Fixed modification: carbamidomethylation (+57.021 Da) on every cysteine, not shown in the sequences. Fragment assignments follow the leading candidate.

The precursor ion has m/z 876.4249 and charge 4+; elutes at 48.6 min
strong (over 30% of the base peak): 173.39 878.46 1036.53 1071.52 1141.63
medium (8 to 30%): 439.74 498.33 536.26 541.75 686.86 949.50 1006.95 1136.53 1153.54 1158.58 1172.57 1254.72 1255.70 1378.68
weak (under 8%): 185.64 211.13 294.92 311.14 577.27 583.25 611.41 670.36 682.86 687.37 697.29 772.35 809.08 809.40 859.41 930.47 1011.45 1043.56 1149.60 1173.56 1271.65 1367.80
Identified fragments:
y8 878.46
y8^2 439.74
y9 949.50
y10 1036.53
y11 1149.60
y13 1378.68
b2 311.14
b5 583.25
b6 697.29
b9 1011.45
b11 1153.54
Possible identities: {"YFSNANSLNAALQSGQVN[+0.9840]MIDNLSAPSDATLFK": 0.60, "YFSNANSLNAALQSGQ[+0.9840]VNMIDNLSAPSDATLFK": 0.15, "YFSNANSLNAALQ[+0.9840]SGQVNMIDNLSAPSDATLFK": 0.10}
Source protein: Heme-binding protein A (hbpA, A0A0D8FTQ9)
Position in protein: 234-266

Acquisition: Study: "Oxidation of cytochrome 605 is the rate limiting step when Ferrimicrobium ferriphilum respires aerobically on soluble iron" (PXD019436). The biological source of the sample is Ferrimicrobium acidiphilum DSM 19497. Experimental condition: run type: fraction series; strain: DSM 19497; material: cells; fraction: basic reverse phase fraction 02. The proteins underwent trypsin digestion. MS/MS on Orbitrap Fusion, fragmentation by HCD.